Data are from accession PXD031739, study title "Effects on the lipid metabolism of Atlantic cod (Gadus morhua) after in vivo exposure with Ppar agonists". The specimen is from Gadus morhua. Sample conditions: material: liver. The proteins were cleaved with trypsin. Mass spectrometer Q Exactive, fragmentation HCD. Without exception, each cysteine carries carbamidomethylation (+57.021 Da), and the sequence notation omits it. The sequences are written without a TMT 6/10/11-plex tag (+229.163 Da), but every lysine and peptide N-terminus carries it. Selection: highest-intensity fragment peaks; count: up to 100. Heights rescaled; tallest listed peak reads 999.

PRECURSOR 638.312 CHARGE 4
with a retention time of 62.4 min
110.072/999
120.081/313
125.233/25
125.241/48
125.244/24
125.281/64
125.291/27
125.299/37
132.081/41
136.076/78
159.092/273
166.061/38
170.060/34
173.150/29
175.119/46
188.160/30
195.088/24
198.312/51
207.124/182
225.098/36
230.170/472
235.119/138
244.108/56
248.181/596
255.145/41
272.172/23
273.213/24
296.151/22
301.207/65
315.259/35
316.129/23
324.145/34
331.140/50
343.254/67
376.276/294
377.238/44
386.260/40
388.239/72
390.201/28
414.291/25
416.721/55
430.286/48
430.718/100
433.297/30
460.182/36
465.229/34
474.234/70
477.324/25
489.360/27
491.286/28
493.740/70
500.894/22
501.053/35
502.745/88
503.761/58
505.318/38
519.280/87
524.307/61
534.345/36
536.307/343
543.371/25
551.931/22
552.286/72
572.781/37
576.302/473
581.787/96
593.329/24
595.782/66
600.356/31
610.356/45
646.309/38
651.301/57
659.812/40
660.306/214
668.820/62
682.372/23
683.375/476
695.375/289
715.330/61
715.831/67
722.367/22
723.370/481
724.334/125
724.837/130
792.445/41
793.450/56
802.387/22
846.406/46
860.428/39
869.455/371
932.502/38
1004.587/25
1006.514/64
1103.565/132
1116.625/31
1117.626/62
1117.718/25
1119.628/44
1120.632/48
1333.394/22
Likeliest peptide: ASMGFHSGWEQPHWFCK
Confidence in the match: firm
Modifications: only the fixed ones; Bond coverage: 16 of 16; Protein: Dimethylglycine dehydrogenase (DMGDH, A0A8C5A398); Measured neutral mass: 2549.219 Da
Peak labels: H immonium (110.072), F immonium (120.081), W immonium (159.092), internal PH-28 (207.124), internal HS (225.098), whole tag (230.170), internal PH (235.119), internal GW (244.108), a1 (273.213), internal HW-28 (296.151), b1 (301.207), internal WE (316.129), internal HW (324.145), internal SGW (331.140), y1 (376.276), b2 (388.239), b6^2 (430.718), internal SGWE (460.182), b7-18^2 (465.229), b7^2 (474.234), a3 (491.286), b8-18^2 (493.740), b8^2 (502.745), y5^2 (503.761), b3 (519.280), y2 (536.307), y6^2 (552.286), b4 (576.302), b9^2 (595.782), b10-18^2 (651.301), b10^2 (660.306), y3 (683.375), a5 (695.375), b11-18^2 (715.330), b11-18^2 isotope (715.831), b5 (723.370), b11^2 (724.334), b11^2 isotope (724.837), y10^2 (802.387), b6 (860.428), y4 (869.455), y5 (1006.514), y6 (1103.565)